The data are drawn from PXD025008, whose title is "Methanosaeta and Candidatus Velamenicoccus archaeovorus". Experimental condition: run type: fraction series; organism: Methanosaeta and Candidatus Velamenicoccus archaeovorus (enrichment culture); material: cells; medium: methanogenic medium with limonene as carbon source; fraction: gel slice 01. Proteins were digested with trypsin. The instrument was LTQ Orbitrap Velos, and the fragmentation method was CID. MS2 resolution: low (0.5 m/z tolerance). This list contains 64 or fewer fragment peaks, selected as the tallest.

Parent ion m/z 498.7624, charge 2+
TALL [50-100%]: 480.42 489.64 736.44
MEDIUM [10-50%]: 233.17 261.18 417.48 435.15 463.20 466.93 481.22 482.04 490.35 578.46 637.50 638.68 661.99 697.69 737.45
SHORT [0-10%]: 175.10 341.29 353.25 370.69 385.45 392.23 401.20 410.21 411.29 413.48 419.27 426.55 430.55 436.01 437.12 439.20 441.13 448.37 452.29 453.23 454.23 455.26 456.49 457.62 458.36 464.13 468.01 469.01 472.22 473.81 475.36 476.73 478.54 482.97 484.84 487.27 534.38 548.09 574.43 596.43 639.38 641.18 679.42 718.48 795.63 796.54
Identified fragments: 578.46 [y6], 679.42 [y7 +T], 736.44 [y8 +G], 419.27 [b4], 401.20 [b4-18], 233.17 [a2], 261.18 [b2 or y3], 489.64 [parent-18(2+)], 737.45 [y8 13C]
First choice: M(ox)IGTGFIGGK
Estimated probability: 0.90
Competing matches: none found
Molecular formula: C44H73N11O13S
Calculated monoisotopic mass: 995.5110 Da
Mass error: -0.8 ppm
Matched intensity: 29%
Backbone bonds with an ion: 3 of 9
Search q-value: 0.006
Residues the ladder does not order: M1-I2, G5-K10